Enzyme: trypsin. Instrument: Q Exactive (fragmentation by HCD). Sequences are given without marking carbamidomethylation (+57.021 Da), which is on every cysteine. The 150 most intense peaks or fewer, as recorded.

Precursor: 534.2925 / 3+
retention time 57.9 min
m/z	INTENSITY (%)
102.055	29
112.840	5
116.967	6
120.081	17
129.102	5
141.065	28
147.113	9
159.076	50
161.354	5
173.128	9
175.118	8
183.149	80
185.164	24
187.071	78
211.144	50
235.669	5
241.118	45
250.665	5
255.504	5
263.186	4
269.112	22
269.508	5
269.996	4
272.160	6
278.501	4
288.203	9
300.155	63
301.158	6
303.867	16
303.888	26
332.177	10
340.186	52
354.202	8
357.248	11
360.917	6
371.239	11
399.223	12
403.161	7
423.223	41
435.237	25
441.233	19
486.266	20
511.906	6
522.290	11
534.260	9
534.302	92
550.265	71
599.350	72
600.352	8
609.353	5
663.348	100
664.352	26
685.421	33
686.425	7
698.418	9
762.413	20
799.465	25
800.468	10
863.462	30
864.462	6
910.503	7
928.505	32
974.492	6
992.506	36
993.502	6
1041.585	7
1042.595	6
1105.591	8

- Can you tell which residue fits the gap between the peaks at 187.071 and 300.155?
  The two peaks differ by 113.084; this matches leucine or isoleucine (L/I), residue mass 113.084.

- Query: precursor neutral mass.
  1599.856 Da. Working: subtract the proton mass 1.00728 from the m/z, then multiply by 3.

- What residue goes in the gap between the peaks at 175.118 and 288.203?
  For a gap of 113.085, the match is leucine or isoleucine (L/I), with residue mass 113.084.

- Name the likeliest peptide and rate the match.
  GQ[Deamidated]LVPLETVLDM[Oxidation]LR (secure, 98%)

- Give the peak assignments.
  * 102.055 = imm(E)
* 159.076 = a2
* 175.118 = y1
* 183.149 = PL-CO internal
* 187.071 = b2
* 211.144 = PL internal
* 272.160 = a3
* 288.203 = y2
* 300.155 = b3
* 301.158 = b3 M+1
* 332.177 = y5^2
* 340.186 = PLE internal
* 371.239 = y3-CH4SO
* 399.223 = b4
* 435.237 = y3
* 441.233 = PLET internal
* 486.266 = y4-CH4SO
* 550.265 = y4
* 599.350 = y5-CH4SO
* 600.352 = y5-CH4SO M+1
* 609.353 = b6
* 663.348 = y5
* 664.352 = y5 M+1
* 698.418 = y6-CH4SO
* 762.413 = y6
* 799.465 = y7-CH4SO
* 800.468 = y7-CH4SO M+1
* 863.462 = y7
* 864.462 = y7 M+1
* 928.505 = y8-CH4SO
* 974.492 = y8-H2O
* 992.506 = y8
* 993.502 = y8 M+1
* 1041.585 = y9-CH4SO
* 1042.595 = y9-CH4SO M+1
* 1105.591 = y9